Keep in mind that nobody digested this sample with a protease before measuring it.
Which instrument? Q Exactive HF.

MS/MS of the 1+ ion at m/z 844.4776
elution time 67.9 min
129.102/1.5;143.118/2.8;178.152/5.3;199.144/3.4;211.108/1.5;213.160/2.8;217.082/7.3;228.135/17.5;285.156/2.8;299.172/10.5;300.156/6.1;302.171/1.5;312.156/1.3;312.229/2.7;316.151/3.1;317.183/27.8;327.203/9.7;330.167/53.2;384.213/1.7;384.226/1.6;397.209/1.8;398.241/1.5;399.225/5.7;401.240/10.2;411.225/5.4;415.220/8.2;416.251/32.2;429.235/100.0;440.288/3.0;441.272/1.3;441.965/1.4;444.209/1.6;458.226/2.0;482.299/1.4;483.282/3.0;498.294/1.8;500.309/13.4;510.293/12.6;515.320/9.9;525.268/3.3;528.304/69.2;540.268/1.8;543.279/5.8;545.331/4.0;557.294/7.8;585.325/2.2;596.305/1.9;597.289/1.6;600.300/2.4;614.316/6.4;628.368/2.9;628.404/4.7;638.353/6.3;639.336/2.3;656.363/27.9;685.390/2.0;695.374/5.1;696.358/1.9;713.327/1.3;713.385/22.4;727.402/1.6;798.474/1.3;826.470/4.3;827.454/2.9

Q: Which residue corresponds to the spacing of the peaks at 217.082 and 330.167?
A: gap=113.085; residue=leucine or isoleucine (L/I); residue mass=113.084

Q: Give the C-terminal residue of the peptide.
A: Leucine or isoleucine, i.e. L/I.

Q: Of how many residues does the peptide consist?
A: Residues: 8.

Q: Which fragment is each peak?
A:
199.14 → internal VV
213.16 → internal IV
217.08 → b2
228.14 → internal VQ
285.16 → internal VQG
299.17 → y3-18
302.17 → a3
312.23 → internal IVV
317.18 → y3
327.20 → internal VVQ
330.17 → b3
384.23 → internal VVQG
398.24 → y4-18
399.23 → y4-17
401.24 → a4
411.23 → b4-18
416.25 → y4
429.24 → b4
440.29 → internal IVVQ
441.27 → internal EIVV
498.29 → y5-17
500.31 → a5
510.29 → b5-18
515.32 → y5
528.30 → b5
628.37 → a6
628.40 → y6
638.35 → b6-18
639.34 → b6-17
656.36 → b6
685.39 → a7
695.37 → b7-18
696.36 → b7-17
713.39 → b7
826.47 → precursor-18
827.45 → precursor-17

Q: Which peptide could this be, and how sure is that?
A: SEIVVQGL (prob. 99%)